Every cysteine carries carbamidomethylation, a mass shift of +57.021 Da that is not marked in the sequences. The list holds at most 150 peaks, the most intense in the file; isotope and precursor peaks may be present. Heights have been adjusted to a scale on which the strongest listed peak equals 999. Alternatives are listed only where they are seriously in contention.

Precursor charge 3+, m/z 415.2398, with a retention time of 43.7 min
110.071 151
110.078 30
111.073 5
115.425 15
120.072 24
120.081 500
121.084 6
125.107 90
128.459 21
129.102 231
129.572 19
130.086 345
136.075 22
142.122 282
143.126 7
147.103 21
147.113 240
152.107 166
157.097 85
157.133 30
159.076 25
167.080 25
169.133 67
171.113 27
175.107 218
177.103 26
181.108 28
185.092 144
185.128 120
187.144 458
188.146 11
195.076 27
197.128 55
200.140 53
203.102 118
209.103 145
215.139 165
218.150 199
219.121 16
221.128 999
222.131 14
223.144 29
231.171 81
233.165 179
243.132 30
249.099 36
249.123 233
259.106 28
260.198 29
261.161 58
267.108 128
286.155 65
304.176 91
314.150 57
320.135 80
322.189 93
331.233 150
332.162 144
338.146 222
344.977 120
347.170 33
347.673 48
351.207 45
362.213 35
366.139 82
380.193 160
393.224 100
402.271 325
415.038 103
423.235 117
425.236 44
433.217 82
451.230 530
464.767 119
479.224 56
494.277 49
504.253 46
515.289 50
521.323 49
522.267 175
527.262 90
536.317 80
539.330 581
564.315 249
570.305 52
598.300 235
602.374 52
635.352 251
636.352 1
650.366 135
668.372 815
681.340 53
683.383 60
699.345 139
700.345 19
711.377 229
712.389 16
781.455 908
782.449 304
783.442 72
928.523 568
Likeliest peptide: LTTFLEHALAK (0.99)
Modifications: none; Molecular formula: C58H94N14O16; Monoisotopic mass: 1242.6972 Da; Error: +0.3 ppm; Intensity explained: 69%; Bonds covered: 9 of 10; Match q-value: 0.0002; Species: Staphylococcus aureus; Residues the ladder does not order: L1-T2
Peak assignments: 147.113 y1, 218.150 y2, 331.233 y3, 402.271 y4, 539.330 y5, 668.372 y6, 781.455 y7, 928.523 y8, 464.767 y8(2+), 515.289 y9(2+), 215.139 b2, 129.102 y1-H2O, 130.086 y1-NH3, 200.140 y2-H2O, 650.366 y6-H2O, 197.128 b2-H2O, 187.144 a2, 157.133 int. AL-CO, 175.107 int. TT-CO, 181.108 int. HA-CO, 185.092 int. TT-H2O, 185.128 int. AL, 203.102 int. TT, 209.103 int. HA, 221.128 int. TF-CO, 233.165 int. FL-CO, 243.132 int. LE, 249.099 int. EH-H2O, 249.123 int. TF, 261.161 int. FL, 267.108 int. EH, 320.135 int. EHA-H2O, 322.189 int. HAL, 338.146 int. EHA, 380.193 int. LEH, 393.224 int. HALA, 451.230 int. LEHA, 527.262 int. FLEH, 110.071 immonium H, 120.081 immonium F, 111.073 immonium H 13C, 121.084 immonium F 13C, 188.146 a2 13C, 222.131 int. TF-CO 13C

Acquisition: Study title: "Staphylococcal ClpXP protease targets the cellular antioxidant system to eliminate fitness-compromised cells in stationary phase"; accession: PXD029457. Taxon: Staphylococcus aureus. Protease for the digest: trypsin. Spectrometer: Orbitrap Fusion Lumos.